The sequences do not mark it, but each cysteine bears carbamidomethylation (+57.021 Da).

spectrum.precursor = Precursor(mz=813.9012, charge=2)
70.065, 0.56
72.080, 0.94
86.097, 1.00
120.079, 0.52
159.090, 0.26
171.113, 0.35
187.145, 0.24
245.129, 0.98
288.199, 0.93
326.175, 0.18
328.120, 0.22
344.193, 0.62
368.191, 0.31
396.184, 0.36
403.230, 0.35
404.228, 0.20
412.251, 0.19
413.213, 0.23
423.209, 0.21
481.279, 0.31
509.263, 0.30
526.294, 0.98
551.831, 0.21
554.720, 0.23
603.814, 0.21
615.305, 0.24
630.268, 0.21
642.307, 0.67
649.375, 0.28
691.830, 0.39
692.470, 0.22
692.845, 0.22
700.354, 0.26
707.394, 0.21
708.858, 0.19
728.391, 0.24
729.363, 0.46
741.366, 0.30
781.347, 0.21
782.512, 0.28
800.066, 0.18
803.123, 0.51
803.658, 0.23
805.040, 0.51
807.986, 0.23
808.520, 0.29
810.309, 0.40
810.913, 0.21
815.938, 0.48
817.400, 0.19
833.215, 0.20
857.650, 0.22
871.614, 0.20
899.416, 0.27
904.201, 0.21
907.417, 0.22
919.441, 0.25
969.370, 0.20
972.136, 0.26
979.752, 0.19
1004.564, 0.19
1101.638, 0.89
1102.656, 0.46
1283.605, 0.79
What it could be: {"FPVPDLDDLPDDLR": "90%"}
Elemental formula: C73H111N17O25; Bond coverage: 6 of 13; From protein: Alkylhydroperoxidase (HFX_1239, I3R3Z2); Protein's organism: Haloferax mediterranei; Observed mass: 1625.788 Da; Residues whose order the peaks leave open: F1-P2, P4-D8, P10-D11, L13-R14
Annotated peaks: imm P 70.07, imm V 72.08, imm L/I 86.10, imm F 120.08, b2 245.13, y2 288.20, b3 344.19, y3 403.23, y7-H2O²⁺ 413.21, y5 615.31, y11²⁺ 642.31, y12²⁺ 691.83, y6 728.39, b8 899.42, y11 1283.61

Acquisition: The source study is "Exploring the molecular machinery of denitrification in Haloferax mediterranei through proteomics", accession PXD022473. Source species: Haloferax mediterranei ATCC 33500. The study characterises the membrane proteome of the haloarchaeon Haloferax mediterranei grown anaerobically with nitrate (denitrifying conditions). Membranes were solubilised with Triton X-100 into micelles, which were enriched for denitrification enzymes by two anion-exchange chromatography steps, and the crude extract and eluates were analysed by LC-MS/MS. Recorded for this sample: strain: R-4 (ATCC 33500); material: membrane fraction (detergent micelles); genotype: wild type; treatment: anaerobic with 50 mM nitrate (denitrifying); time: 6 days anaerobic incubation; medium: 20% salt water with 0.5% yeast extract; extract: Triton X-100 solubilised membrane proteins; method: reversed-phase peptide LC, positive ESI QTOF, Auto MS/MS. Proteins were subjected to digestion with trypsin. Fragmented using CID.